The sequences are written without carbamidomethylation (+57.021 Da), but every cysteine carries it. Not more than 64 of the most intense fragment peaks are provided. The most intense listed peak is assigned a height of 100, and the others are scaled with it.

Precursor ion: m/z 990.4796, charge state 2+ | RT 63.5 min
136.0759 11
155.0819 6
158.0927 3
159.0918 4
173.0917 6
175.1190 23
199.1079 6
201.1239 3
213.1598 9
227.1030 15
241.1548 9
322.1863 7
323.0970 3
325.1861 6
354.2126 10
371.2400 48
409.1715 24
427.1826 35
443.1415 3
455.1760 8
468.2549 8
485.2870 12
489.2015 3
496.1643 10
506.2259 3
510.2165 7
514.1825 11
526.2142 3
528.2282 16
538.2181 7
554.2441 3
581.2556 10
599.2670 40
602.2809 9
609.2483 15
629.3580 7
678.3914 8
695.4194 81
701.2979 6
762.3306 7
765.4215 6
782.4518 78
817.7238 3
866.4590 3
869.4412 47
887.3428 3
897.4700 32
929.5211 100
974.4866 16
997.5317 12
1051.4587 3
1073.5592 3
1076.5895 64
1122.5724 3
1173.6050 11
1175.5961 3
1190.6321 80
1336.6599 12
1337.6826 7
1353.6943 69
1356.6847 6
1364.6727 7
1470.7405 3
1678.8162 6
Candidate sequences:
1. ATEN[Ammonia-loss]DIYNFFSPLNPVR (prob. 0.70)
2. none of these (prob. 0.30)
Precursor neutral mass: 1978.945 Da
Peak annotations:
136.0759 → Imm-Y
155.0819 → b2-H2O
158.0927 → y1-NH3
173.0917 → b2
175.1190 → y1
325.1861 → internal PLN
354.2126 → y3-NH3
371.2400 → y3
443.1415 → internal TEN[Ammonia-loss]D
455.1760 → internal EN[Ammonia-loss]DI
468.2549 → y4-NH3
485.2870 → y4
489.2015 → internal N[Ammonia-loss]DIY
496.1643 → b5-H2O
506.2259 → internal DIYN
514.1825 → b5
609.2483 → b6-H2O
678.3914 → y6-NH3
695.4194 → y6
765.4215 → y7-NH3
782.4518 → y7
887.3428 → b8-NH3
929.5211 → y8
1076.5895 → y9
1173.6050 → y10-NH3
1190.6321 → y10
1336.6599 → y11-NH3
1353.6943 → y11
1678.8162 → y14

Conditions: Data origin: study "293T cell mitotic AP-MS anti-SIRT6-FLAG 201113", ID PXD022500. The sample material stems from Homo sapiens. The sample: strain: HEK293T; material: cells; treatment: paclitaxel (mitotic arrest); time: mitosis; medium: DMEM with 10% fetal bovine serum; extract: anti-FLAG immunoprecipitation, in-gel digest. The protease used was trypsin. Fragmentation was carried out by HCD, with Q Exactive HF as the instrument.